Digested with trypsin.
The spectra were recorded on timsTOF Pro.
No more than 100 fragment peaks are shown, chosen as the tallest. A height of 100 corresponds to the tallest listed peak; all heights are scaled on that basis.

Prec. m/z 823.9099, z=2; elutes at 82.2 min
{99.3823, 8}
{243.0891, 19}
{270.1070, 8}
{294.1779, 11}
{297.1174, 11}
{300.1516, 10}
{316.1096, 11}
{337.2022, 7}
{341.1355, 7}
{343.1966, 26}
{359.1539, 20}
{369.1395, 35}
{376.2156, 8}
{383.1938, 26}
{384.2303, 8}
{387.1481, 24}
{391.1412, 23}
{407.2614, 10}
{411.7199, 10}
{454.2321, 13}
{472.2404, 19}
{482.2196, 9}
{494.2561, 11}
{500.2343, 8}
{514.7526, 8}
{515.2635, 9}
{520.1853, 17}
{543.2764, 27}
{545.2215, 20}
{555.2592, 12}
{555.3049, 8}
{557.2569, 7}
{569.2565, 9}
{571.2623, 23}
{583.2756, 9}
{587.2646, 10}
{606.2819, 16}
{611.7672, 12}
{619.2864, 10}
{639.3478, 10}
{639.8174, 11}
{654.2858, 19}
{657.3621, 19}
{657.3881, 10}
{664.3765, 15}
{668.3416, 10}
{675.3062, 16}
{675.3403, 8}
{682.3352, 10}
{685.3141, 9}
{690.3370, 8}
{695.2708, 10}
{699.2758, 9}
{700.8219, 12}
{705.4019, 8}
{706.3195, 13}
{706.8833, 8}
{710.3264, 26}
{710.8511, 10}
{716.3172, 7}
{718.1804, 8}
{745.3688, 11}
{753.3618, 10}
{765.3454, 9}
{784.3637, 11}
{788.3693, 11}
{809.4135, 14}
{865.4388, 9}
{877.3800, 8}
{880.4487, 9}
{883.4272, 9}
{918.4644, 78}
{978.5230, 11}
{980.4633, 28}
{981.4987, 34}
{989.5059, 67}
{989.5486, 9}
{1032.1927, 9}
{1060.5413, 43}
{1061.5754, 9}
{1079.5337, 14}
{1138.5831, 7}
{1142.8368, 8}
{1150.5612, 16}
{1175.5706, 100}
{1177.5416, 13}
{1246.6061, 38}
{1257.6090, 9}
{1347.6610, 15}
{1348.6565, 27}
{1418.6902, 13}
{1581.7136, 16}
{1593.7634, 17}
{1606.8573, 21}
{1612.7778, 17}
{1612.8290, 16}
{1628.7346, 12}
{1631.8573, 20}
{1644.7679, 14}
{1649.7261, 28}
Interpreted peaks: 294.18 is y2, 407.26 is y3, 657.36 is y5, 918.46 is y7, 989.51 is y8, 1060.54 is y9, 1175.57 is y10, 1246.61 is y11, 1347.66 is y12, 1418.69 is y13, 300.15 is b3, 472.24 is b5, 587.26 is b6, 639.35 is y5-H2O, 383.19 is b4-H2O, 454.23 is b5-H2O, 569.26 is b6-H2O, 359.15 is int DATA
Plausible peptides:
* LDATADAANFYSIFK	confident
Modified residues: none
Bond coverage: 10 of 14
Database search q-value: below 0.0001
Protein match: Ependymin (GSONMT00048924001, A0A060XNH5)
Measured neutral mass: 1645.805 Da